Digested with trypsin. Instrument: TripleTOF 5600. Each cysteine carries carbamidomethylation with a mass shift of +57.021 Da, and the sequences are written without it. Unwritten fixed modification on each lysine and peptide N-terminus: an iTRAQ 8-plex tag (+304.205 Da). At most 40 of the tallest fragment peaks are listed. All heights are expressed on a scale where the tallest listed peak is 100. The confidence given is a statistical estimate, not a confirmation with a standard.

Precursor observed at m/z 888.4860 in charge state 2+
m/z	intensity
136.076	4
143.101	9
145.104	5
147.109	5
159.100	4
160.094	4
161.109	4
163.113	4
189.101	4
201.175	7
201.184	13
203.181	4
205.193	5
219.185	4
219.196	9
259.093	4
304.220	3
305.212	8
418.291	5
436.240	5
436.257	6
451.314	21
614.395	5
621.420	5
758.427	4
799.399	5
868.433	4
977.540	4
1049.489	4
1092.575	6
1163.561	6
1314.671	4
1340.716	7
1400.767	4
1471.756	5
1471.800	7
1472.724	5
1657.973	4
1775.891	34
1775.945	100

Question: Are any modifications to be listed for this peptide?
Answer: Modifications to report: none.

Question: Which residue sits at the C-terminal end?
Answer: That is lysine (K).

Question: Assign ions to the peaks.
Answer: 136.076 -> immonium Y, 305.212 -> tag ion, 436.257 -> b1, 451.314 -> y1, 799.399 -> b4, 868.433 -> b5-H2O, 1049.489 -> b6, 1092.575 -> y6, 1340.716 -> y8, 1775.945 -> p

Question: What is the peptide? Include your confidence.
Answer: MTFDSYLYK, 99%

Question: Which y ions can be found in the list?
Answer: y1, y6 and y8.

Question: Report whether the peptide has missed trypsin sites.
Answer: Missed cleavages: none.

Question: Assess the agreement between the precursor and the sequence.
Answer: Against the calculated m/z of 888.4785, the error is +8.4 ppm.

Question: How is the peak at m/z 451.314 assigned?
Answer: The ion observed at m/z 451.314 is y1. It represents the last residue (K), charge 1+.